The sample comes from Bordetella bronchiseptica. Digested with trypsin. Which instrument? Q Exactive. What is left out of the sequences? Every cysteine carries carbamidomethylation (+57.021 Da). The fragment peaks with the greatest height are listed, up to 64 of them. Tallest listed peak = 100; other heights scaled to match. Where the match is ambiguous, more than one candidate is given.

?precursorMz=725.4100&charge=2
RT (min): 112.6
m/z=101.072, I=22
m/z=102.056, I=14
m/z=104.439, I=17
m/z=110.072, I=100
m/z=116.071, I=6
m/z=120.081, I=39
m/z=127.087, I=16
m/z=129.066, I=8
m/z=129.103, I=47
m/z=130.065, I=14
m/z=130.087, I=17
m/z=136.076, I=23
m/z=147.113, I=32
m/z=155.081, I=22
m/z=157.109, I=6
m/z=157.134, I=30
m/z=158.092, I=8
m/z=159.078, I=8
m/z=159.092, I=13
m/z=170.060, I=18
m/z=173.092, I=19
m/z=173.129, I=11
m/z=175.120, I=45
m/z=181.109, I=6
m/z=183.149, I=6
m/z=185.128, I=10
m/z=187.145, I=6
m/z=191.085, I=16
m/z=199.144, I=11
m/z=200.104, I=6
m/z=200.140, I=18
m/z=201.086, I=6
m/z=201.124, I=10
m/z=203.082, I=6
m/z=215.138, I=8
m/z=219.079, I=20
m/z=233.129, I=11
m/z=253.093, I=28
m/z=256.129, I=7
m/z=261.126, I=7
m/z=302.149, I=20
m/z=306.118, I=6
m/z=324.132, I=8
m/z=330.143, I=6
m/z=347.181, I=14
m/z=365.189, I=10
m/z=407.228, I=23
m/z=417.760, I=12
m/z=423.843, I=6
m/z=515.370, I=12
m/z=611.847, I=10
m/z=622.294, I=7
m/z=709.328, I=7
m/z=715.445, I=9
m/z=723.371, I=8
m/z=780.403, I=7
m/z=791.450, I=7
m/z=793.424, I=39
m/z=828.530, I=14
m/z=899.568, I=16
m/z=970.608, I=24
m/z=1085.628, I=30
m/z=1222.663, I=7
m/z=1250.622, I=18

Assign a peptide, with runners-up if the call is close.
NLHDAALAELVKR, almost certain

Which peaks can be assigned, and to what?
| m/z | ion |
|---|---|
| 102.056 | E immonium |
| 110.072 | H immonium |
| 157.109 | y1-H2O |
| 158.092 | y1-NH3 |
| 175.120 | y1 |
| 200.140 | a2 |
| 324.132 | internal-HDA |
| 347.181 | b3-H2O |
| 365.189 | b3 |
| 515.370 | y4 |
| 611.847 | y11^2 |
| 622.294 | b6 |
| 715.445 | y6 |
| 828.530 | y7 |
| 899.568 | y8 |
| 970.608 | y9 |
| 1085.628 | y10 |

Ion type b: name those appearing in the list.
b3 and b6.

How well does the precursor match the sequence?
Calc. m/z 725.4123, error -3.1 ppm.

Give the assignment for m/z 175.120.
For m/z 175.120, the assignment is y1: the last residue (R), charge 1+.